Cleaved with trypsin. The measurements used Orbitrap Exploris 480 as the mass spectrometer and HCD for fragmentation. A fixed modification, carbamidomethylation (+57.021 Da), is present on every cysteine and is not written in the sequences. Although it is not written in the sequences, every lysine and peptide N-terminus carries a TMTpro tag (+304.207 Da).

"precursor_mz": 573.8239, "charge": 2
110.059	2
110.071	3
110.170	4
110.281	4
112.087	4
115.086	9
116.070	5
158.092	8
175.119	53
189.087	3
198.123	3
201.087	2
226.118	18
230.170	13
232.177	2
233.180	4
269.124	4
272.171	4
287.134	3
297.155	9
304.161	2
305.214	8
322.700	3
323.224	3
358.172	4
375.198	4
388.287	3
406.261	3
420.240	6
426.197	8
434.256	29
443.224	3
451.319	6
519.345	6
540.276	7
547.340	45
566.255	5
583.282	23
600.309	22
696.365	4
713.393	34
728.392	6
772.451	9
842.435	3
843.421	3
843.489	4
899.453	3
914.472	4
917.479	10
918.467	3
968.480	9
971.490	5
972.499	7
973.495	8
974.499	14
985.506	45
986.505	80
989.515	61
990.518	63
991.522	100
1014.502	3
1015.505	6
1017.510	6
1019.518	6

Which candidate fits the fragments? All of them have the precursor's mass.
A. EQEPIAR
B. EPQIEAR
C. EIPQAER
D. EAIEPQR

Result: C, EIPQAER.

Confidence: confident
Fragment assignments: y1 175.12, y2 304.16, y3 375.20, y5 600.31, y6 713.39, b1 434.26, b2 547.34, b4 772.45, b5 843.49, y1-NH3 158.09, y2-NH3 287.13, y3-NH3 358.17, y5-NH3 583.28, y6-NH3 696.37, a1 406.26, a2 519.35, int. PQA 297.16, int. PQAE 426.20, R-NH3 immonium 112.09, whole tag 305.21